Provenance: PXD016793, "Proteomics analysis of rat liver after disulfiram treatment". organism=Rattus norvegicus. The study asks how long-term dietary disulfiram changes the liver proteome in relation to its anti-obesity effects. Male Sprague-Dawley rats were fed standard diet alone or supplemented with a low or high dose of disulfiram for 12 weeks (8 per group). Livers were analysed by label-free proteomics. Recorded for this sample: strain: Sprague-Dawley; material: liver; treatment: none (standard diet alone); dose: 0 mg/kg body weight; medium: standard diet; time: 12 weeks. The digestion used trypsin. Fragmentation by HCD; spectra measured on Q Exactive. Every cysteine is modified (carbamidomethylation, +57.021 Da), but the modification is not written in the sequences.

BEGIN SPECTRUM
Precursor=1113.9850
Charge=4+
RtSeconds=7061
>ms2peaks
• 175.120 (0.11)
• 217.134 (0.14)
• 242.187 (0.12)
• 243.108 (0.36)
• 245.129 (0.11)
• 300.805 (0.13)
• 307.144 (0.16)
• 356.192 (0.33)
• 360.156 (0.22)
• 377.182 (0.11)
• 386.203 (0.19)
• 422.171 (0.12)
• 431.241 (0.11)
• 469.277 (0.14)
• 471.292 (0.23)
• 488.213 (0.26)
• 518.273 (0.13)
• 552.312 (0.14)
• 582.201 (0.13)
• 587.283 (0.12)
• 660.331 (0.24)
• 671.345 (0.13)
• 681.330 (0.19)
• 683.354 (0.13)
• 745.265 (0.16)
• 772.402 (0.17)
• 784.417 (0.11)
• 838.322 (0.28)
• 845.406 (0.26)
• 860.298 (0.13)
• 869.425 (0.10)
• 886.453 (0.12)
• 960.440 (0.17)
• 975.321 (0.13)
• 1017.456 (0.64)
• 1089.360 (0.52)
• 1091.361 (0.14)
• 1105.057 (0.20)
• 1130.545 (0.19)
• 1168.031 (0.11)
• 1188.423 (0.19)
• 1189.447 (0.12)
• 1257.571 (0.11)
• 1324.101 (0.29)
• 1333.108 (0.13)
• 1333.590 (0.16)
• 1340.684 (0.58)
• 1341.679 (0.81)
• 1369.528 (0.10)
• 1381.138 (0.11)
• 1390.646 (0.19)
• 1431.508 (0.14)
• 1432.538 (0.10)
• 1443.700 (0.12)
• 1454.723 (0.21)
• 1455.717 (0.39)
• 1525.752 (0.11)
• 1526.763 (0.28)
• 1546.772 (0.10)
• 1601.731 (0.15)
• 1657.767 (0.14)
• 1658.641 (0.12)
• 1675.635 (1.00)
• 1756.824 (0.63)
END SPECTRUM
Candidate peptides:
* GVSLSNHHFYDESKPFTCLDGTATIPFDQVNDDYCDCK | 90%
PTMs: only the fixed ones; Calculated monoisotopic mass: 4451.9046 Da; Share of listed intensity explained: 32%; Bonds covered: 14 of 37; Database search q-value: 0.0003; Source protein: Glucosidase 2 subunit beta (Prkcsh, F7EM53); Location: 21-58; Neutral mass: 4451.911 Da; Residues the ladder does not order: G1-D11, E12-K14, P15-D20, G21-T24, P26-F27, D28-Q29, C37-K38
Annotated peaks: 307.144 (y2+) | 422.171 (y3+) | 582.201 (y4+) | 745.265 (y5+) | 860.298 (y6+) | 975.321 (y7+) | 1089.360 (y8+) | 1188.423 (y9+) | 1431.508 (y11+) | 1675.635 (y13+) | 838.322 (y13++) | 1257.571 (b11+) | 1601.731 (b14+) | 1168.031 (b20++) | 1333.108 (b24++) | 1324.101 (b24-H2O++) | 1381.138 (b25-NH3++) | 360.156 (int(PFD)) | 488.213 (int(PFDQ)) | 587.283 (int(PFDQV))
Probable second peptide in the scan: LKTQPTDEEMLFIYSHFK (2+), giving 242.187 (b2+) | 431.241 (y3+) | 471.292 (b4+) | 518.273 (y4+) | 784.417 (b7+) | 1443.700 (y11+) | 1756.824 (y14+)